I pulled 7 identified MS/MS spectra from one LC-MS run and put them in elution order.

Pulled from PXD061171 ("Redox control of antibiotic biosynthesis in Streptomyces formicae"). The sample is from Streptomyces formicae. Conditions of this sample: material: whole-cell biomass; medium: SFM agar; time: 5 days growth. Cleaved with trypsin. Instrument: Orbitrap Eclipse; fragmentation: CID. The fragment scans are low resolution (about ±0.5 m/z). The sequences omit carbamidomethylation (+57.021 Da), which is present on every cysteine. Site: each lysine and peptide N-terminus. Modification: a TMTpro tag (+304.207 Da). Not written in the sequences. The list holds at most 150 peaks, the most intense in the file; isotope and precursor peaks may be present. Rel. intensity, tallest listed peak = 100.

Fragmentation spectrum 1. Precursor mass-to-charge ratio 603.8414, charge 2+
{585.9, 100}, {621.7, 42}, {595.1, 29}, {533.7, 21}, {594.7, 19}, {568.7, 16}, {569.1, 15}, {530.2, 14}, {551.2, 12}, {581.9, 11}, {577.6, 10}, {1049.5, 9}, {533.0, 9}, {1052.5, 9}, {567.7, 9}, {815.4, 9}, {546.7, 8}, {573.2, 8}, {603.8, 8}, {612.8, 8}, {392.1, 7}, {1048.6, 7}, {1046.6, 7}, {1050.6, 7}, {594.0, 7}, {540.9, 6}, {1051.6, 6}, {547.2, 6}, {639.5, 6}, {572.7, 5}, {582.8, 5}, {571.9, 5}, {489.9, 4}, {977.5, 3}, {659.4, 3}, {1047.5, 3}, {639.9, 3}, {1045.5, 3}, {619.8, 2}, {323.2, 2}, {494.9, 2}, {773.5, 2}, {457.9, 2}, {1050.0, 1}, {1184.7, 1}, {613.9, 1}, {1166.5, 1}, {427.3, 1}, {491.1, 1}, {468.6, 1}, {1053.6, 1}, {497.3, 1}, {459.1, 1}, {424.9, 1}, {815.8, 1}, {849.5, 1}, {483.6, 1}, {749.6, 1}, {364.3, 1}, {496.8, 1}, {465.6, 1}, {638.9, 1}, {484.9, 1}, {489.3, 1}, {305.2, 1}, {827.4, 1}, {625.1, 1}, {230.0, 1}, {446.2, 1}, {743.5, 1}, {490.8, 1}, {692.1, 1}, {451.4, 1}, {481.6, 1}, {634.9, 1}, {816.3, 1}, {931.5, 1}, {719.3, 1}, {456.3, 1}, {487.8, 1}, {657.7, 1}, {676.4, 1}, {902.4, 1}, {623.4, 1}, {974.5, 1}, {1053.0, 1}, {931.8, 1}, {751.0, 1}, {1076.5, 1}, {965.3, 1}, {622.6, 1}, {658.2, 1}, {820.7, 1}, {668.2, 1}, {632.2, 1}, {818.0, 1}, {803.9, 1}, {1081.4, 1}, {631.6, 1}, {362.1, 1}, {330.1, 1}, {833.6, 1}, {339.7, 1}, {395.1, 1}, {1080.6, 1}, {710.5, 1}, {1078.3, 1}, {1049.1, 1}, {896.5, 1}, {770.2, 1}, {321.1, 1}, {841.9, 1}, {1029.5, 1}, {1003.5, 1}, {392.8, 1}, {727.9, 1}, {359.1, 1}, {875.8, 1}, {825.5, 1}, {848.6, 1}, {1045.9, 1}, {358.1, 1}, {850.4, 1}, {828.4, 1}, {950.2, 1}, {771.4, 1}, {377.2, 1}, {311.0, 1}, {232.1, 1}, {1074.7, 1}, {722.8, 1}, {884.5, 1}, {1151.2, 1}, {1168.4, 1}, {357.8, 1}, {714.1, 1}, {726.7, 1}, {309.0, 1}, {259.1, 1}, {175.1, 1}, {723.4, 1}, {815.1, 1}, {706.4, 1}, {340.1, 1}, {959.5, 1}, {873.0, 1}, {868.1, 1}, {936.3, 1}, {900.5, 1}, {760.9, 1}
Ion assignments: 815.4 [y8], 392.1 [b1], 659.4 [b4], 530.2 [y5-H2O], 595.1 [precursor-H2O(2+)]
Call: SPAVNGTTR (strong, 90%)
Modified residues: only the fixed ones | Cleavages seen: 2 of 8 | Order taken from the database: P2-V4, N5-R9

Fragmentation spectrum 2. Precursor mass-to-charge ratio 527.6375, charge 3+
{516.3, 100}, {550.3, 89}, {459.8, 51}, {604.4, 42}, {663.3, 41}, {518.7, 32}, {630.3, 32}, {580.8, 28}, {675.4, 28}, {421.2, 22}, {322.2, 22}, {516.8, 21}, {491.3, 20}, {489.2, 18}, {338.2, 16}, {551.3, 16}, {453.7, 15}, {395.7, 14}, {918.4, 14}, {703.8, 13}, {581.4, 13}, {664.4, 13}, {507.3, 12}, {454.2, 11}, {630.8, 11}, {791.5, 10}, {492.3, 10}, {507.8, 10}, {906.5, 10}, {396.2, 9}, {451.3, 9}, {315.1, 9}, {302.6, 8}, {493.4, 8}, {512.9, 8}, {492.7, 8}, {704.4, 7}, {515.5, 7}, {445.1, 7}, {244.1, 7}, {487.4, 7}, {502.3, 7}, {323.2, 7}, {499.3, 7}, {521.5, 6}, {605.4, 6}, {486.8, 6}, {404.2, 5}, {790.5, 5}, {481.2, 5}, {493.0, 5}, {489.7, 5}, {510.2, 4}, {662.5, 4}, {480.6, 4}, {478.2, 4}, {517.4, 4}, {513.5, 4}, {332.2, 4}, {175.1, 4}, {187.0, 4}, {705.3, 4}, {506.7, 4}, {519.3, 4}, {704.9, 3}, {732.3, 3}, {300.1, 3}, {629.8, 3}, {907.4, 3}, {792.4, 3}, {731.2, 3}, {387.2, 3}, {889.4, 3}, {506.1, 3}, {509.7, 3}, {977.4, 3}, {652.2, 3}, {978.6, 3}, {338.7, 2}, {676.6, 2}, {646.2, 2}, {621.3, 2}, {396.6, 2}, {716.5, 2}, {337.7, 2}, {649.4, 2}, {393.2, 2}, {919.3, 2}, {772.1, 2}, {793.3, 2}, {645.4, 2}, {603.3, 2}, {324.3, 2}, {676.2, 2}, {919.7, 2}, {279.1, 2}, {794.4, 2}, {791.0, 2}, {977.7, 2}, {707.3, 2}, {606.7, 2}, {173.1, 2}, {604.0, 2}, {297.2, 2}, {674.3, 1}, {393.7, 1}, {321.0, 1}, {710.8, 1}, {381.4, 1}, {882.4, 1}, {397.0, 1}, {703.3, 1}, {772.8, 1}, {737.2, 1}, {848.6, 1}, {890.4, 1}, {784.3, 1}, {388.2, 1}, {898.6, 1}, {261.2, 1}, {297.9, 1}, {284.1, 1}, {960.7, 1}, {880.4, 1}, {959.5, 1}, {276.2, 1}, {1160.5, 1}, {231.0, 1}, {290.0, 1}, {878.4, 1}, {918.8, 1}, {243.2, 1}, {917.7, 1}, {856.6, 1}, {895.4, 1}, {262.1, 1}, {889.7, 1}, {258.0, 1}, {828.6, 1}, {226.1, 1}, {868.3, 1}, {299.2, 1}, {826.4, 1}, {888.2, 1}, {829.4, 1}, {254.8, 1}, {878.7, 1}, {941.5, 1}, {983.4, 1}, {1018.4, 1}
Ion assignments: 175.1 [y1], 322.2 [y2], 421.2 [y3], 550.3 [y4], 663.3 [y5], 332.2 [y5(2+)], 791.5 [y6], 906.5 [y7], 453.7 [y7(2+)], 489.2 [y8(2+)], 491.3 [b2], 604.4 [b3], 675.4 [b4], 338.2 [b4(2+)], 790.5 [b5], 395.7 [b5(2+)], 918.4 [b6], 459.8 [b6(2+)], 516.3 [b7(2+)], 580.8 [b8(2+)], 630.3 [b9(2+)], 703.8 [b10(2+)], 404.2 [y3-NH3], 507.3 [b7-H2O(2+)], 451.3 [b6-H2O(2+) or b6-NH3(2+)], 551.3 [y4 13C], 605.4 [b3 13C], 664.4 [y5 13C], 792.4 [y6 13C], 907.4 [y7 13C]
Call: SVIADQIEVFR (very strong, 99%)
Modified residues: only the fixed ones | Cleavages seen: 9 of 10 | Order taken from the database: S1-V2

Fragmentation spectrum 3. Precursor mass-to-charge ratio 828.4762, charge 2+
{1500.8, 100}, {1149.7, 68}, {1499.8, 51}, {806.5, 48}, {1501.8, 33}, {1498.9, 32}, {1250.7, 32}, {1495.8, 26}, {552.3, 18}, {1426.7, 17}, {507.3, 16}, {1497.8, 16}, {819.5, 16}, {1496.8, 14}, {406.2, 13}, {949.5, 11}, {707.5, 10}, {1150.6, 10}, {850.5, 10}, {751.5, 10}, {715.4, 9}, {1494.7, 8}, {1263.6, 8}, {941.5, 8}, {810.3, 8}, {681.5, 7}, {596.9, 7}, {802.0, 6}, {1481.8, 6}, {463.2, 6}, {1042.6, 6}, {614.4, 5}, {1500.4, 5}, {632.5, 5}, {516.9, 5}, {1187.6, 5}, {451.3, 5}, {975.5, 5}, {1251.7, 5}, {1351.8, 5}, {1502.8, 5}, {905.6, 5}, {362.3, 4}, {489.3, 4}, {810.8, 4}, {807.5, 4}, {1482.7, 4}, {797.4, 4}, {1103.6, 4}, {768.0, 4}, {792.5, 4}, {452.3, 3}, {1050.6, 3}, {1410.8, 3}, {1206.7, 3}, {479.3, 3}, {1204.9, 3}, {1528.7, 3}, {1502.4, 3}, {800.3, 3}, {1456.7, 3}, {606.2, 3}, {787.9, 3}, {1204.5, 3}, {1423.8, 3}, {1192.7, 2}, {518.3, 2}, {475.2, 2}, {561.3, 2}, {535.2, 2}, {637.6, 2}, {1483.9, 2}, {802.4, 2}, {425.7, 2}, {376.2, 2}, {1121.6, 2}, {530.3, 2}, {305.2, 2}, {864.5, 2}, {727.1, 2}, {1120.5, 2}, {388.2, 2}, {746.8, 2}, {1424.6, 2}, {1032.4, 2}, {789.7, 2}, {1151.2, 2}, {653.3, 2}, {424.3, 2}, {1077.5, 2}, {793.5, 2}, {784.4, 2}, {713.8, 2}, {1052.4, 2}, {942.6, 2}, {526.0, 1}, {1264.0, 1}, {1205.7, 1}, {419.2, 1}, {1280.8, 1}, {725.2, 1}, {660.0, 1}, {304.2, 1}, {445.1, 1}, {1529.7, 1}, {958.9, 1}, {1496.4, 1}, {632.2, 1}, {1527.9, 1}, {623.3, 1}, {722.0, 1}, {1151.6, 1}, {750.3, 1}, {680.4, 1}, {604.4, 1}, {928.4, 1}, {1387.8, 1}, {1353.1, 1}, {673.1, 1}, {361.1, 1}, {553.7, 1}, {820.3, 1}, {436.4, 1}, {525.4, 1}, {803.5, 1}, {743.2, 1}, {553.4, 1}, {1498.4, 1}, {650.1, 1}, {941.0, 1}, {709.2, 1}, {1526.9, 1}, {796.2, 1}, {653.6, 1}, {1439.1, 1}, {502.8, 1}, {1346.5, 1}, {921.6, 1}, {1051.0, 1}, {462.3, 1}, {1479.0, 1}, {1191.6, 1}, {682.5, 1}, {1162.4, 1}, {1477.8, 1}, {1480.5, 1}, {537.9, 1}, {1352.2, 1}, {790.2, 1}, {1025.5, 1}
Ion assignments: 535.2 [y5], 707.5 [y7], 806.5 [y8], 905.6 [y9], 1149.7 [y11], 1250.7 [y12], 406.2 [b1], 507.3 [b2], 751.5 [b4], 850.5 [b5], 949.5 [b6], 1050.6 [b7], 1121.6 [b8], 1192.7 [b9], 1263.6 [b10], 1410.8 [b11], 1481.8 [b12], 376.2 [y3-NH3], 489.3 [b2-H2O], 1103.6 [b8-H2O], 479.3 [a2], 819.5 [precursor-H2O(2+)], 807.5 [y8 13C], 1150.6 [y11 13C], 1251.7 [y12 13C], 1482.7 [b12 13C]
Call: TTPFVVTAAAFAR (very strong, 99%)
Modified residues: only the fixed ones | Cleavages seen: 11 of 12 | Order taken from the database: P3-F4

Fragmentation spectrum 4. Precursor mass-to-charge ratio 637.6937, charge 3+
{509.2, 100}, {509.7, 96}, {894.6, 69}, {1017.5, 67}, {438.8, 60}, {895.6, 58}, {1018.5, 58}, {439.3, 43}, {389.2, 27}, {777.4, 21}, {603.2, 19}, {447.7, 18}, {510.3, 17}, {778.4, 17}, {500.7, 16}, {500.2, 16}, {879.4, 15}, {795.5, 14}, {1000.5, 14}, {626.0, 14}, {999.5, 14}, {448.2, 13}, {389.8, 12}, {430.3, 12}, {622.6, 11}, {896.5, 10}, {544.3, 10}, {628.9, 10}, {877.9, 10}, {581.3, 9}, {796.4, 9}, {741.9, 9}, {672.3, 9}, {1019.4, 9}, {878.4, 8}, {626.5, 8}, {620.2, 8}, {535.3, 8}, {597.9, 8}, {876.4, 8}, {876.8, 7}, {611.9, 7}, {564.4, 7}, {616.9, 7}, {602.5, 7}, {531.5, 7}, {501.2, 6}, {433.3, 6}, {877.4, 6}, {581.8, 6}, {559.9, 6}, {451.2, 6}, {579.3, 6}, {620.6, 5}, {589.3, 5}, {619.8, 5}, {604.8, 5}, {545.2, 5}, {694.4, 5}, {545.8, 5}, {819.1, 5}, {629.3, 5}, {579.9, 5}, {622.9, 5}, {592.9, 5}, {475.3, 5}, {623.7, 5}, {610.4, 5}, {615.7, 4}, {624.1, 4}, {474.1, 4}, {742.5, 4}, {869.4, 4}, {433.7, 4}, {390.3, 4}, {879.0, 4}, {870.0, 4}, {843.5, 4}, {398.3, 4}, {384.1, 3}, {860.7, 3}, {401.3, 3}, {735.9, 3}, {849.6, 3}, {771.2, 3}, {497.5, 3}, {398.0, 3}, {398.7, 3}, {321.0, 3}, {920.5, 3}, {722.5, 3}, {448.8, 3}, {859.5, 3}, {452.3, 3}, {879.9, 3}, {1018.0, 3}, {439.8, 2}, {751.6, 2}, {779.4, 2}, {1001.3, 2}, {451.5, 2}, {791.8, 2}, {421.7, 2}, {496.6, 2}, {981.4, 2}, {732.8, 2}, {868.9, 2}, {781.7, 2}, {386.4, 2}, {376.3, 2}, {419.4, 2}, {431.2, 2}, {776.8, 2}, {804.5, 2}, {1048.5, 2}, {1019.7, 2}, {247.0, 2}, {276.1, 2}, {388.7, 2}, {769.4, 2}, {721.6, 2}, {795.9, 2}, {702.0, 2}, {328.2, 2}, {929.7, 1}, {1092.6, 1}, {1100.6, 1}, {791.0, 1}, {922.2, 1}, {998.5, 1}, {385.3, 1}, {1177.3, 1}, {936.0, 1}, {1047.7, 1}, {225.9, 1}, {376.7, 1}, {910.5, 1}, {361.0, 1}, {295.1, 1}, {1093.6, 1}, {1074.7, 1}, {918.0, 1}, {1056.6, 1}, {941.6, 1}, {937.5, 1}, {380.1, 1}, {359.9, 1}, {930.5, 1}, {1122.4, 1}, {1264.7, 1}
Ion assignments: 430.3 [y4], 544.3 [y5], 672.3 [y6], 920.5 [y8], 1017.5 [y9], 509.2 [y9(2+)], 531.5 [b2], 694.4 [b3], 795.5 [b4], 894.6 [b5], 741.9 [b10(2+)], 999.5 [y9-H2O], 1000.5 [y9-NH3], 500.2 [y9-H2O(2+)], 777.4 [b4-H2O], 431.2 [y4 13C], 1001.3 [y9-NH3 13C]
Call: LLYTVPTFQNPTGR (very strong, 99%)
Modified residues: only the fixed ones | Cleavages seen: 8 of 13 | Order taken from the database: L1-L2, T7-F8, P11-R14

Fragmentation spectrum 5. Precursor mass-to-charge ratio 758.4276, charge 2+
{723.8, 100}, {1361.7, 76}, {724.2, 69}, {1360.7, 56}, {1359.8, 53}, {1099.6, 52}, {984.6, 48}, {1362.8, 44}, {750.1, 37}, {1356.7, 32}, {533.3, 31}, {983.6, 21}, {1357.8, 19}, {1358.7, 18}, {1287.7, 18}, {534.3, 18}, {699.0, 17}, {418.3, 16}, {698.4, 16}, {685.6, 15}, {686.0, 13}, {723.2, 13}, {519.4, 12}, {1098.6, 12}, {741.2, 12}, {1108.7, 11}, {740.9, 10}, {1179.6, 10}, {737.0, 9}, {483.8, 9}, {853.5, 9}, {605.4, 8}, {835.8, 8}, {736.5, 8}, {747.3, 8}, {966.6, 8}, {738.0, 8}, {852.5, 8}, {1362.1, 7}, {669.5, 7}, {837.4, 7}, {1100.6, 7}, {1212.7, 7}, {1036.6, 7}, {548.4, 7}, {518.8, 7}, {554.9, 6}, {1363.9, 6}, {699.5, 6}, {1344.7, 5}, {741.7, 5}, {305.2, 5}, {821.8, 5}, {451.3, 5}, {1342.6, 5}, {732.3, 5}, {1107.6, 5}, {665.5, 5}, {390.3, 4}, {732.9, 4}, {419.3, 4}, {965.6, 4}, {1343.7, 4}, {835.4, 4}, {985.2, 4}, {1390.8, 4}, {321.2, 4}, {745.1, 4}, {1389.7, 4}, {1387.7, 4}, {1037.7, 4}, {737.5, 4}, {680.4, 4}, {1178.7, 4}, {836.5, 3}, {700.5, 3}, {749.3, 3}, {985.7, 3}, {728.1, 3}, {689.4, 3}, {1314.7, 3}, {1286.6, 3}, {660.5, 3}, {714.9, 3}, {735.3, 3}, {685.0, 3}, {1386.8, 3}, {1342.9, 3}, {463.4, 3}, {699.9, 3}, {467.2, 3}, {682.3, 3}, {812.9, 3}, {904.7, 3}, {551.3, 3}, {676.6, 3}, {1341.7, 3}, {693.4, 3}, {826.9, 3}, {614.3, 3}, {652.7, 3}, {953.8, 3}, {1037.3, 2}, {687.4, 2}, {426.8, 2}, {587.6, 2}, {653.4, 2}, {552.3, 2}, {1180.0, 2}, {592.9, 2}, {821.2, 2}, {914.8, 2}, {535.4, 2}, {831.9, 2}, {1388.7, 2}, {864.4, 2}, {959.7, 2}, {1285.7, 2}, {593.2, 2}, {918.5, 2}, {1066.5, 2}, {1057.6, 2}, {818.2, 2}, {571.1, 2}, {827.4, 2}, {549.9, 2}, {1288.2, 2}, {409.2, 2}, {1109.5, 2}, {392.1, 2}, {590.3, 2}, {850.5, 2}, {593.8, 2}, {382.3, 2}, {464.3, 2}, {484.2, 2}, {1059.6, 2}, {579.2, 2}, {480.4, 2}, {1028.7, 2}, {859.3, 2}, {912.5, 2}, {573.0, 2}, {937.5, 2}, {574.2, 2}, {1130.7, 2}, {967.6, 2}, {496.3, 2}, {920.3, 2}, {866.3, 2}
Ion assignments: 551.3 [y5], 735.3 [y7], 983.6 [y9], 1098.6 [y10], 418.3 [b1], 533.3 [b2], 680.4 [b3], 852.5 [b5], 1036.6 [b7], 1107.6 [b8], 1178.7 [b9], 1341.7 [b10], 321.2 [y2-NH3], 390.3 [a1], 419.3 [b1 13C]
Call: IDFTALAAAYR (strong, 90%)
Modified residues: only the fixed ones | Cleavages seen: 10 of 10 | Order taken from the database: none

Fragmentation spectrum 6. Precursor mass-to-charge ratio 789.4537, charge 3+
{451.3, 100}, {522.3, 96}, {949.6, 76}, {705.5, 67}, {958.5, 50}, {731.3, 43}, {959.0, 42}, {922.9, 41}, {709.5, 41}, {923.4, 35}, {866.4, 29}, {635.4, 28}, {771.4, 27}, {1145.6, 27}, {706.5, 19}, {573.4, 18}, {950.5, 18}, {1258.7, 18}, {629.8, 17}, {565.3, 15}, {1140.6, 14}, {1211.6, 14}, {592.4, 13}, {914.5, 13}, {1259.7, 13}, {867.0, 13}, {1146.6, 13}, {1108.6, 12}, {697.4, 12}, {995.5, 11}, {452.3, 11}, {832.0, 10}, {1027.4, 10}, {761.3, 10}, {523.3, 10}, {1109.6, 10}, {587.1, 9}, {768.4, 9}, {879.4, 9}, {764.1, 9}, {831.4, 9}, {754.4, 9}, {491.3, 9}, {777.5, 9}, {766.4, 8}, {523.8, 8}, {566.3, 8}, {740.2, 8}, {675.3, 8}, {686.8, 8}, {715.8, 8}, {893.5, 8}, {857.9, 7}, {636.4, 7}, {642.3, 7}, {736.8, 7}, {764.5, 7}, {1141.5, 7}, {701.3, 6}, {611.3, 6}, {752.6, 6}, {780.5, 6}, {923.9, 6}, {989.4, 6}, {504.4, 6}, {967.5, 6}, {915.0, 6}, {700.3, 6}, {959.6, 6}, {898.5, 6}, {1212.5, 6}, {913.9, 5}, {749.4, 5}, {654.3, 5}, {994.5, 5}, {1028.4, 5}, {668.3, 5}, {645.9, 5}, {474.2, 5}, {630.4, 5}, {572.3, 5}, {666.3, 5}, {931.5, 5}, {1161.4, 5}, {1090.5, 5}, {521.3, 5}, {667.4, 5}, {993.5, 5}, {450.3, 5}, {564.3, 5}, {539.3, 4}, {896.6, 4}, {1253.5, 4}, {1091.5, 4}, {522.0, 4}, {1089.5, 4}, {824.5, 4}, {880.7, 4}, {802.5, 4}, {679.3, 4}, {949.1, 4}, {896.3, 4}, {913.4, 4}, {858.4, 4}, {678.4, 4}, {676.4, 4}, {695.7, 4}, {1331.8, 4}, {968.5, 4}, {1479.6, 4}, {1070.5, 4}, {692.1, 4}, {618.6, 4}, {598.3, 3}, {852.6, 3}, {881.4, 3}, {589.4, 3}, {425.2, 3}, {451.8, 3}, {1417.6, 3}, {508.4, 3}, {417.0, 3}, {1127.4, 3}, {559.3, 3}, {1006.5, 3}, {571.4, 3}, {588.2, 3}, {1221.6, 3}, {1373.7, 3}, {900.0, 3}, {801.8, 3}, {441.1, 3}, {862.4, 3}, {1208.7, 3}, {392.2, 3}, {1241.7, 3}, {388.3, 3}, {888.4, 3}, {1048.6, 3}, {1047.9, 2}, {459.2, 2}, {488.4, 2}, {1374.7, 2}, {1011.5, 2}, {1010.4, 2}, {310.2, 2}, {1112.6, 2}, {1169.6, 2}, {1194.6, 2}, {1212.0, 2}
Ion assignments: 451.3 [y1], 522.3 [y2], 635.4 [y3], 764.5 [y4], 879.4 [y5], 993.5 [y6], 1108.6 [y7], 1221.6 [y8], 709.5 [y10(2+)], 832.0 [y12(2+)], 392.2 [b1], 491.3 [b2], 592.4 [b3], 705.5 [b4], 802.5 [b5], 523.8 [b7(2+)], 1145.6 [b8], 573.4 [b8(2+)], 1258.7 [b9], 629.8 [b9(2+)], 1373.7 [b10], 866.4 [b13(2+)], 922.9 [b14(2+)], 958.5 [b15(2+)], 931.5 [b6-H2O], 949.6 [b6 or b15-H2O(2+)], 523.3 [y2 13C], 636.4 [y3 13C], 706.5 [b4 13C], 1109.6 [y7 13C], 1146.6 [b8 13C], 1259.7 [b9 13C], 1374.7 [b10 13C]
Call: SVTLPFPVIDNDELAK (very strong, 99%)
Modified residues: only the fixed ones | Cleavages seen: 15 of 15 | Order taken from the database: none

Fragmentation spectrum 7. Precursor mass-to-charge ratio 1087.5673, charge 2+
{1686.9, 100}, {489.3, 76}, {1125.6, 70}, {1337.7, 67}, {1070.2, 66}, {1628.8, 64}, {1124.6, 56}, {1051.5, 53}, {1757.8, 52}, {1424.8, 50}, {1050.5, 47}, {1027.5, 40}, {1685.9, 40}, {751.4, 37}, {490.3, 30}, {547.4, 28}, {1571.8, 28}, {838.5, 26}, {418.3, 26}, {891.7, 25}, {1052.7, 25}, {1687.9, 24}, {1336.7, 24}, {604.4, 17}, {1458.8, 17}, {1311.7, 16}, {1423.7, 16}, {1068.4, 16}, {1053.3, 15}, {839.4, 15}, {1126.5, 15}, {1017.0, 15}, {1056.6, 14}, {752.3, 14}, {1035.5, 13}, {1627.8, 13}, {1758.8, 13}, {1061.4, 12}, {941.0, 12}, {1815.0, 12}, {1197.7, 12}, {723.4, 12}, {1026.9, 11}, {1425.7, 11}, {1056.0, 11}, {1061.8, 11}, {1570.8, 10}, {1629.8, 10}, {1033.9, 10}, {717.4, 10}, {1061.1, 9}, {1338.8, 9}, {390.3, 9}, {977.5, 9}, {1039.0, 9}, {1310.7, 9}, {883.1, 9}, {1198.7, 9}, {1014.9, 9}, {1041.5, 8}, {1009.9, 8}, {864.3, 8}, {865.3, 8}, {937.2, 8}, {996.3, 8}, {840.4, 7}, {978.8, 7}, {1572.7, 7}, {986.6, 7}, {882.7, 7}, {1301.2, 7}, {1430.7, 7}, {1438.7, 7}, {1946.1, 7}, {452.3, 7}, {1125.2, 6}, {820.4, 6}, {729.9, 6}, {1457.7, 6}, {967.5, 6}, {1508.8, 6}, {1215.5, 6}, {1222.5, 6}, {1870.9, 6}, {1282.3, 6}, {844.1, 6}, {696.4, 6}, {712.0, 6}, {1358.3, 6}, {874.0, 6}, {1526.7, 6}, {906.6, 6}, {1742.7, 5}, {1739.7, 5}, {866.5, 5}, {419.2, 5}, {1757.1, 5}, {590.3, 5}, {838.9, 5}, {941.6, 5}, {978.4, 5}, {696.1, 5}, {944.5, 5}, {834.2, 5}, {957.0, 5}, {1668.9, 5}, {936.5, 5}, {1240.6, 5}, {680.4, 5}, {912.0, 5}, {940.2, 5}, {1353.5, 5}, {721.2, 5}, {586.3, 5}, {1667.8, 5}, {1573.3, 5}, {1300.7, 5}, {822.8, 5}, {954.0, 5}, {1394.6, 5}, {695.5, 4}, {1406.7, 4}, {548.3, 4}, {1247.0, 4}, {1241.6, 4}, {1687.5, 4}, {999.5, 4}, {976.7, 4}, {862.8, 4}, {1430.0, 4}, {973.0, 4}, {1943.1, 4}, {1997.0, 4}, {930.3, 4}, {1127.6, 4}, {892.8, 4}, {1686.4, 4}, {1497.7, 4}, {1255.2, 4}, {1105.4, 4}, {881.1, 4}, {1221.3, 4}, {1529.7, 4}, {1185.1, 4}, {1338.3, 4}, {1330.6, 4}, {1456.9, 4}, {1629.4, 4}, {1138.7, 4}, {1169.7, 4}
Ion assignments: 489.3 [y4], 717.4 [y6], 977.5 [y8], 1124.6 [y9], 1336.7 [y11], 1423.7 [y12], 1627.8 [y14], 418.3 [b1], 547.4 [b2], 751.4 [b4], 838.5 [b5], 1050.5 [b7], 1197.7 [b8], 1310.7 [b9], 1457.7 [b10], 1685.9 [b12], 1406.7 [y12-NH3], 820.4 [b5-H2O], 390.3 [a1], 1169.7 [a8], 604.4 [b3 or y5], 1570.8 [y13 or b11], 419.2 [b1 13C], 490.3 [y4 13C], 548.3 [b2 13C], 752.3 [b4 13C], 978.4 [y8 13C], 1198.7 [b8 13C]
Call: LEGFSPDFLFIDGAWR (very strong, 99%)
Modified residues: only the fixed ones | Cleavages seen: 9 of 15 | Order taken from the database: G3-F4, P6-D7, I11-D12, G13-R16